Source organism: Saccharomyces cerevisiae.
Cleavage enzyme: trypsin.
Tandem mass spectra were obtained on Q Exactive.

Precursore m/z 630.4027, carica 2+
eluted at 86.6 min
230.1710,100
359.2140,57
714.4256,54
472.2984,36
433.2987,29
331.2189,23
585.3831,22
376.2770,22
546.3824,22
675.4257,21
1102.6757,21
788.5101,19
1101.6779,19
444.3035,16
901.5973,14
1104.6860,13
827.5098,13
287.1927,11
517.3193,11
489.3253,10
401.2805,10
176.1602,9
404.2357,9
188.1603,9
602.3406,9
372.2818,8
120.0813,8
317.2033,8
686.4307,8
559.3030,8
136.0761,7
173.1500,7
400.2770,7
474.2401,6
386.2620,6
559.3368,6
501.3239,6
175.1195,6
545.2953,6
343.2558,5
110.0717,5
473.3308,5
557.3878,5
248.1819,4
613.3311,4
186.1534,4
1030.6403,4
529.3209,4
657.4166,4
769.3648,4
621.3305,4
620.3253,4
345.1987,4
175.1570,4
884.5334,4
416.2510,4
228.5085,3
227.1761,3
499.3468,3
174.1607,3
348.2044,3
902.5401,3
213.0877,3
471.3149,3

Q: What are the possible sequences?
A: (tmt)-EIIEIGK(tmt)
Confidence in the match: 0.99

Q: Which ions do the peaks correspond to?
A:
| m/z | ion |
|---|---|
| 376.2770 | y_1 |
| 433.2987 | y_2 |
| 546.3824 | y_3 |
| 675.4257 | y_4 |
| 788.5101 | y_5 |
| 901.5973 | y_6 |
| 359.2140 | b_1 |
| 472.2984 | b_2 |
| 585.3831 | b_3 |
| 714.4256 | b_4 |
| 827.5098 | b_5 |
| 884.5334 | b_6 |
| 657.4166 | y_4-H2O |
| 331.2189 | a_1 |
| 444.3035 | a_2 |
| 557.3878 | a_3 |
| 686.4307 | a_4 |
| 227.1761 | int(II) |
| 230.1710 | intact tag |

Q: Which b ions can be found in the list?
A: b1, b2, b3, b4, b5 and b6.

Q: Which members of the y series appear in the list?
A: y1, y2, y3, y4, y5 and y6.